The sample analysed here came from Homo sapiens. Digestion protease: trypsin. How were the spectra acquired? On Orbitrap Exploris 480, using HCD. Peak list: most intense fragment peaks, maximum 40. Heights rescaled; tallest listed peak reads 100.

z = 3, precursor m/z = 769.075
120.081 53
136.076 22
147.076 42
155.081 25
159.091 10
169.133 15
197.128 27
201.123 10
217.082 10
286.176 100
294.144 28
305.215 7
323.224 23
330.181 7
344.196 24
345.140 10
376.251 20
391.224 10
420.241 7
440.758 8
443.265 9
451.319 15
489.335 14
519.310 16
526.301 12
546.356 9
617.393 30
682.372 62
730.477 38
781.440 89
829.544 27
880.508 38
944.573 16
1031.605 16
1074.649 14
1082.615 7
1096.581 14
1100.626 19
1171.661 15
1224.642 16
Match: (+304.21)-DVYVVTDQIPVFVTMFQ
Confidence: very strong, 99%
Other candidates: none
Modifications: a TMTpro tag on the N-terminus
Bonds covered: 9 of 16
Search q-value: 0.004
From protein: Transmembrane glycoprotein NMB (GPNMB, Q14956)
Position in protein: 228-244
Protein's organism: Homo sapiens
Peptide ends: one end was not made by the enzyme
Ion assignments: [(120.08, "imm. F"), (136.08, "imm. Y"), (147.08, "y1"), (169.13, "PV-CO internal"), (197.13, "PV internal"), (201.12, "VT internal"), (217.08, "TD internal"), (294.14, "y2"), (305.22, "intact tag"), (344.20, "PVF internal"), (345.14, "TDQ internal"), (420.24, "b1"), (443.27, "PVFV internal"), (519.31, "b2"), (682.37, "b3"), (781.44, "b4"), (880.51, "b5"), (1096.58, "b7"), (1224.64, "b8")]